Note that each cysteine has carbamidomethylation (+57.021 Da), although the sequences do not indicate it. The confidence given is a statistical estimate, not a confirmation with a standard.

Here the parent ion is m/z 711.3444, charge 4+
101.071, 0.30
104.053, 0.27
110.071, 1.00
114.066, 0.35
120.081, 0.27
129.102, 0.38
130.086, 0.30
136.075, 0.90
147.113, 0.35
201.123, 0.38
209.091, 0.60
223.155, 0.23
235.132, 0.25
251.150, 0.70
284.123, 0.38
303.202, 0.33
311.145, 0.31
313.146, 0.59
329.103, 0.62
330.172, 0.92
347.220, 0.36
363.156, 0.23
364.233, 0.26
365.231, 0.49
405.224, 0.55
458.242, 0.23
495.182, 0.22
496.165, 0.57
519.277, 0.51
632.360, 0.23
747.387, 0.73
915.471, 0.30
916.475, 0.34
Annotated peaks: {"y1 +K": 147.113, "y3 +GV": 303.202, "y5 +TD": 519.277, "y6 +I": 632.360, "y7 +D": 747.387, "y9 +PA": 915.471, "y9^2+": 458.242, "y1-18": 129.102, "y1-17": 130.086, "b2-17": 209.091, "b5-18": 495.182, "b5-17": 496.165, "a1": 101.071, "LS internal": 201.123, "LH-28 internal": 223.155, "LH internal": 251.150, "PAD internal": 284.123, "LLH internal": 364.233, "imm. M": 104.053, "imm. H": 110.071, "imm. Y": 136.075, "y9 isotope": 916.475}
Suggested sequence: QPGDDYSNDLMLLHLSQPADITDGVK (confidence 60%)

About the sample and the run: This one is from Rattus norvegicus. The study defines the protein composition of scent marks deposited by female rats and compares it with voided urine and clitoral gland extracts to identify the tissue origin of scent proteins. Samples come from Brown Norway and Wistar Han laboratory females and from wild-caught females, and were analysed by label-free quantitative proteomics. Experimental condition: method: nanoLC-MS/MS, data-dependent acquisition, label-free. Digestion protease: trypsin.